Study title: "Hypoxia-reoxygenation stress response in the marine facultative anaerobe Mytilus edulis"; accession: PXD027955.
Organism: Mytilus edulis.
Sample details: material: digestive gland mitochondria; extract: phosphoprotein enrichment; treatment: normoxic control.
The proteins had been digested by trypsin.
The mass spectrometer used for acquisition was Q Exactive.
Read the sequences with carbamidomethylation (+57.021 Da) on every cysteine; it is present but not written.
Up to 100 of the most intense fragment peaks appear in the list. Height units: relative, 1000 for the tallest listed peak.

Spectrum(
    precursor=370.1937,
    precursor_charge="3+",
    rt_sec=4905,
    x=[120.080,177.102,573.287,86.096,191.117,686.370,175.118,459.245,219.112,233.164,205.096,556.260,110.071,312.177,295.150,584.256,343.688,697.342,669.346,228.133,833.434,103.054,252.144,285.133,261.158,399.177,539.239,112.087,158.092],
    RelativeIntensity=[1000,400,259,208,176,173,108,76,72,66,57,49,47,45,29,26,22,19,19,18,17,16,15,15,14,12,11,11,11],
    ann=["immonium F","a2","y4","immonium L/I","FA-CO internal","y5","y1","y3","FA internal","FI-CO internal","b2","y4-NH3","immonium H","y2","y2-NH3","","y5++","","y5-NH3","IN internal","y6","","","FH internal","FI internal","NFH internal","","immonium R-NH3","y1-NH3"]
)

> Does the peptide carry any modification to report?
No, nothing to report.

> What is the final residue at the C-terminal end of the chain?
Arginine, i.e. R.

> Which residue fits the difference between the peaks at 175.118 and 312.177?
Measured gap 137.059 versus residue mass 137.059: a match to histidine (H).

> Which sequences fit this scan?
  GFAFINFHR 99%

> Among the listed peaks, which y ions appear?
y1, y2, y3, y4, y5 and y6.